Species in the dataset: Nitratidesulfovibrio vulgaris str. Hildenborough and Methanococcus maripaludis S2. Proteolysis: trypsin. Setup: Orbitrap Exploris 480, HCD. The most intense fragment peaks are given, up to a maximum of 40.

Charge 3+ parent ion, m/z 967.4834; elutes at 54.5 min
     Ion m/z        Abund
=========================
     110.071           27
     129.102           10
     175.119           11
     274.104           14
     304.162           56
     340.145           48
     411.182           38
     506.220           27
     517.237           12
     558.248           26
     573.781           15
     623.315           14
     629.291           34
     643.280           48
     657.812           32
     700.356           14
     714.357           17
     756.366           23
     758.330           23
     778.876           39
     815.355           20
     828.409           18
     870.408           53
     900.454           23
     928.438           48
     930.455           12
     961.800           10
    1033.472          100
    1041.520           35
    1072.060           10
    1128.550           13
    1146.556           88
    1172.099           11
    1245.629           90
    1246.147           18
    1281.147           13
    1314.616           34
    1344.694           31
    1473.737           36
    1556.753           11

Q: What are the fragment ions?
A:
1033.47,y8+
1245.63,y10+
1146.56,y9+
304.16,y2+
870.41,y7+
928.44,b9+
340.15,b3+
643.28,y5+
778.88,b15++
411.18,b4+
1473.74,y12+
1041.52,b10+
629.29,b6+
1314.62,b13+
657.81,b13++
1344.69,y11+
110.07,imm. H
506.22,y4+
558.25,b5+
758.33,b7+
756.37,y6+
815.36,b8+
828.41,b16++
714.36,b14++
573.78,y9++
623.32,y10++
274.10,int. SEG
1128.55,b11+
1281.15,y23++
517.24,y8++
930.46,y16++
1172.10,y21++
1556.75,b15+
175.12,y1+
961.80,prec-NH3+++
1072.06,y19++

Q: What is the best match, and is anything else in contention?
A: MAHAFAEGLLSEGIEVVIYNLHSDER
Confidence: near certain, 99%

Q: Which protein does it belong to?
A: Type A flavoprotein (MMP1134, Q6LY57, Methanococcus maripaludis), residues 274 to 299; it is shared, with other genes numbering 1.

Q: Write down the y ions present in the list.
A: y1, y2, y4, y5, y6, y7, y8, y9, y10, y11, y12, y16, y19, y21 and y23.